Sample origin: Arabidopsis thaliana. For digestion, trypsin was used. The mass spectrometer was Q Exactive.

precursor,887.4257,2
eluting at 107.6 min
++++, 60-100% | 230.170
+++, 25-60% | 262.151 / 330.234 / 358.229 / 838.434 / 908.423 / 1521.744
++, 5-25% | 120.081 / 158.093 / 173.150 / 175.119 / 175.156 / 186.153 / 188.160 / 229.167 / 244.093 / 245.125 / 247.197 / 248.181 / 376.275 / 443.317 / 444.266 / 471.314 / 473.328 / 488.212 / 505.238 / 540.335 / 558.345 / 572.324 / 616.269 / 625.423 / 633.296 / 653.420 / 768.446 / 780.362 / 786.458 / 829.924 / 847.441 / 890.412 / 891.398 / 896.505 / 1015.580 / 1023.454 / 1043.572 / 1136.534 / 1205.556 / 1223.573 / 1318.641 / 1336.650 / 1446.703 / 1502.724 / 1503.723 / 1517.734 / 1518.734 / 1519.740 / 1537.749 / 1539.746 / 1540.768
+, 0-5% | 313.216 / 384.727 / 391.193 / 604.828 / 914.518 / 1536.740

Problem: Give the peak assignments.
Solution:
175.119: y1
262.151: y2
391.193: y3
505.238: y4
633.296: y5
780.362: y6
908.423: y7
1023.454: y8
1136.534: y9
358.229: b1
471.314: b2
158.093: y1-NH3
245.125: y2-NH3
488.212: y4-NH3
616.269: y5-NH3
890.412: y7-H2O
891.398: y7-NH3
1205.556: y10-H3PO4
1318.641: y11-H3PO4
540.335: b3-H3PO4
653.420: b4-H3PO4
768.446: b5-H3PO4
896.505: b6-H3PO4
1043.572: b7-H3PO4
330.234: a1
443.317: a2
838.434: precursor-H3PO4 2+
244.093: int(DQ)
120.081: immonium F
230.170: intact tag

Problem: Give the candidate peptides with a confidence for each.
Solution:
1. [TMT6plex]-QLS[Phospho]LDQFQNESR - 99%